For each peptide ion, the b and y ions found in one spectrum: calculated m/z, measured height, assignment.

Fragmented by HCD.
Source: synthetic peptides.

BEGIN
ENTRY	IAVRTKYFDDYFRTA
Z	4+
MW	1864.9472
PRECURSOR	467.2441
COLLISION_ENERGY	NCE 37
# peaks
[1197.521,2] = y9
[1094.599,1] = b9
[1034.458,7] = y8
[979.572,2] = b8
[887.389,17] = y7
[832.504,4] = b7
[772.362,21] = y6
[669.441,8] = b6
[657.336,35] = y5
[605.317,4] = b10(2+)
[584.962,4] = y14(3+)
[561.283,3] = y13(3+)
[547.803,3] = b9(2+)
[541.346,2] = b5
[494.272,100] = y4
[490.290,3] = b8(2+)
[440.298,3] = b4
[416.756,5] = b7(2+)
[347.204,35] = y3
[247.640,2] = y4(2+)
[191.103,5] = y2
[185.128,8] = b2
END

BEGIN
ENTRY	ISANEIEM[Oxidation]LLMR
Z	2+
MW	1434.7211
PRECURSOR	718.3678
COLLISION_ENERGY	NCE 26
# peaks
[1322.644,17] = y11
[1261.617,2] = b11
[1235.612,23] = y10
[1164.575,30] = y9
[1130.576,5] = b10
[1050.532,31] = y8
[1017.492,8] = b9
[921.490,80] = y7
[904.408,4] = b8
[808.406,100] = y6
[757.373,3] = b7
[679.363,26] = y5
[661.826,15] = y11(2+)
[628.330,9] = b6
[618.310,18] = y10(2+)
[582.791,13] = y9(2+)
[532.328,13] = y4
[525.770,2] = y8(2+)
[515.246,28] = b5
[461.248,1] = y7(2+)
[419.243,22] = y3
[386.203,12] = b4
[306.159,37] = y2
[272.160,3] = b3
[201.123,23] = b2
[175.119,19] = y1
END

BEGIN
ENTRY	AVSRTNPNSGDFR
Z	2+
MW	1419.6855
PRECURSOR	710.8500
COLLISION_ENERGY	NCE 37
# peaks
[1099.513,57] = b11
[1007.454,8] = y9
[984.486,2] = b10
[906.406,5] = y8
[840.432,3] = b8
[792.363,15] = y7
[695.311,2] = y6
[629.337,8] = b6
[581.268,2] = y5
[494.236,2] = y4
[414.246,3] = b4
[322.187,100] = y2
[175.119,12] = y1
[171.113,4] = b2
END

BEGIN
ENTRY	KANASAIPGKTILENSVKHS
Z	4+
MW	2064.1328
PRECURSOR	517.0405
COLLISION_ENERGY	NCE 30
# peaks
[1127.605,1] = y10
[1039.589,2] = b11
[1026.558,2] = y9
[913.474,4] = y8
[840.968,2] = y16(2+)
[800.390,4] = y7
[797.452,1] = y15(2+)
[761.933,2] = y14(2+)
[705.391,100] = y13(2+)
[671.347,7] = y6
[656.865,11] = y12(2+)
[656.373,29] = b7
[654.037,1] = b19(3+)
[622.674,1] = y18(3+)
[576.840,2] = b12(2+)
[564.306,6] = y10(2+)
[557.304,5] = y5
[543.289,74] = b6
[520.298,2] = b11(2+)
[513.783,2] = y9(2+)
[472.251,4] = b5
[470.596,64] = y13(3+)
[470.272,4] = y4
[457.241,6] = y8(2+)
[419.238,1] = y11(3+)
[400.698,2] = y7(2+)
[385.219,3] = b4
[371.204,4] = y3
[336.177,6] = y6(2+)
[279.156,2] = y5(2+)
[243.109,12] = y2
[106.050,10] = y1
END

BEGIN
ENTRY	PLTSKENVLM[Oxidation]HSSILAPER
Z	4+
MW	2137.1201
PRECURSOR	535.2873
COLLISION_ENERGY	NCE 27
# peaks
[1009.543,3] = y9
[872.484,16] = y8
[870.459,6] = y15(2+)
[869.473,9] = b8
[833.945,19] = b15(2+)
[806.412,9] = y14(2+)
[785.452,44] = y7
[777.403,31] = b14(2+)
[770.404,3] = b7
[741.890,6] = y13(2+)
[720.861,22] = b13(2+)
[698.420,25] = y6
[684.869,3] = y12(2+)
[681.030,47] = y18(3+)
[677.345,6] = b12(2+)
[655.343,3] = b18(3+)
[643.335,100] = y17(3+)
[635.335,19] = y11(2+)
[633.829,12] = b11(2+)
[609.652,9] = y16(3+)
[585.336,81] = y5
[580.642,3] = y15(3+)
[578.793,9] = y10(2+)
[556.299,9] = b15(3+)
[518.605,6] = b14(3+)
[505.275,6] = y9(2+)
[480.910,28] = b13(3+)
[472.251,78] = y4
[451.899,31] = b12(3+)
[435.240,3] = b8(2+)
[422.889,22] = b11(3+)
[401.214,81] = y3
[312.192,3] = b3
[236.629,6] = y4(2+)
[211.144,28] = b2
[201.111,16] = y3(2+)
[175.119,16] = y1
END

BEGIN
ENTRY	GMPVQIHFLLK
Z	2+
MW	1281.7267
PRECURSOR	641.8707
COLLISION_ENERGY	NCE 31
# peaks
[1136.629,1] = b10
[1094.672,22] = y9
[1023.544,3] = b9
[997.619,9] = y8
[910.460,1] = b8
[898.551,27] = y7
[770.492,13] = y6
[657.408,14] = y5
[626.333,2] = b6
[547.840,100] = y9(2+)
[520.349,6] = y4
[499.313,3] = y8(2+)
[449.779,2] = y7(2+)
[385.190,1] = b4
[382.200,3] = b7(2+)
[373.281,4] = y3
[286.122,3] = b3
[260.197,6] = y2
[189.069,6] = b2
[147.113,13] = y1
END

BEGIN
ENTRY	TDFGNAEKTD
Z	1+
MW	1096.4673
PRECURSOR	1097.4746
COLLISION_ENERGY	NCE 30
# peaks
[964.437,85] = b9
[881.400,88] = y8
[863.389,32] = b8
[735.294,47] = b7
[734.332,37] = y7
[677.310,16] = y6
[606.252,74] = b6
[563.267,46] = y5
[535.215,22] = b5
[492.230,52] = y4
[364.150,20] = b3
[363.187,100] = y3
[217.082,11] = b2
END

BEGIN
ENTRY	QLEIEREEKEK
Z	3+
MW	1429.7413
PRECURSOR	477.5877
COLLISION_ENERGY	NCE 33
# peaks
[1027.505,3] = b8
[947.479,4] = y7
[662.336,3] = y5
[651.849,22] = y10(2+)
[642.825,30] = b10(2+)
[595.307,100] = y9(2+)
[578.304,6] = b9(2+)
[533.293,3] = y4
[530.785,67] = y8(2+)
[514.256,4] = b8(2+)
[474.243,46] = y7(2+)
[409.722,15] = y6(2+)
[404.250,6] = y3
[371.193,3] = b3
[276.155,14] = y2
[267.150,2] = y4(2+)
[242.150,4] = b2
[147.113,31] = y1
END

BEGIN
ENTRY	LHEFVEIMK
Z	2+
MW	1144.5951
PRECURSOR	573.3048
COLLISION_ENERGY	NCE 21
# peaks
[895.459,100] = y7
[766.417,20] = y6
[516.763,80] = y8(2+)
[251.150,100] = b2
END

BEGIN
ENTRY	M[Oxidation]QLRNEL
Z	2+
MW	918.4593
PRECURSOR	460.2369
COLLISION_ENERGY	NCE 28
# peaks
[788.372,25] = b6
[772.431,26] = y6
[659.329,14] = b5
[644.373,100] = y5
[545.286,10] = b4
[531.289,60] = y4
[394.690,38] = b6(2+)
[389.185,13] = b3
[375.187,2] = y3
[330.168,9] = b5(2+)
[276.101,29] = b2
[273.147,2] = b4(2+)
[261.145,1] = y2
[132.102,33] = y1
END

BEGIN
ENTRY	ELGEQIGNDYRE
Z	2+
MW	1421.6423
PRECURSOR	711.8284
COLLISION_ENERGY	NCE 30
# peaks
[1180.523,26] = y10
[1123.501,4] = y9
[994.459,22] = y8
[866.400,43] = y7
[753.316,100] = y6
[696.295,9] = y5
[670.341,2] = b6
[647.307,1] = y11(2+)
[582.252,8] = y4
[557.257,6] = b5
[497.733,1] = y8(2+)
[467.225,32] = y3
[429.198,4] = b4
[304.162,6] = y2
[300.155,6] = b3
[243.134,10] = b2
END

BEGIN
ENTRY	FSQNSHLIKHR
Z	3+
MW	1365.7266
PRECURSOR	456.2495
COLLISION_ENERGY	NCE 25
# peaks
[666.441,3] = y5
[610.336,100] = y10(2+)
[566.820,42] = y9(2+)
[553.357,5] = y4
[502.791,21] = y8(2+)
[445.770,5] = y7(2+)
[440.273,5] = y3
[402.254,3] = y6(2+)
[333.724,2] = y5(2+)
[312.178,3] = y2
[235.108,11] = b2
[175.119,4] = y1
END

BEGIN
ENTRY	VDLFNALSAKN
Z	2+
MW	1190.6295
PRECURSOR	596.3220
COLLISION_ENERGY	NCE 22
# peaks
[1092.568,29] = y10
[1059.583,5] = b10
[977.541,55] = y9
[931.488,10] = b9
[864.457,82] = y8
[860.451,4] = b8
[773.419,23] = b7
[717.389,87] = y7
[660.335,23] = b6
[603.346,41] = y6
[589.298,17] = b5
[546.788,4] = y10(2+)
[532.309,52] = y5
[530.295,34] = b10(2+)
[489.274,66] = y9(2+)
[475.255,26] = b4
[432.732,4] = y8(2+)
[419.225,92] = y4
[332.193,31] = y3
[328.187,90] = b3
[261.156,48] = y2
[215.103,100] = b2
[133.061,21] = y1
END

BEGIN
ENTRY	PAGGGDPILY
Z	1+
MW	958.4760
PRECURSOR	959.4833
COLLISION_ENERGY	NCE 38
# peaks
[778.409,1] = b9
[665.325,7] = b8
[552.241,16] = b7
[505.302,3] = y4
[455.188,100] = b6
[340.162,29] = b5
[295.165,13] = y2
[283.140,10] = b4
[226.119,18] = b3
[182.081,9] = y1
[169.097,32] = b2
END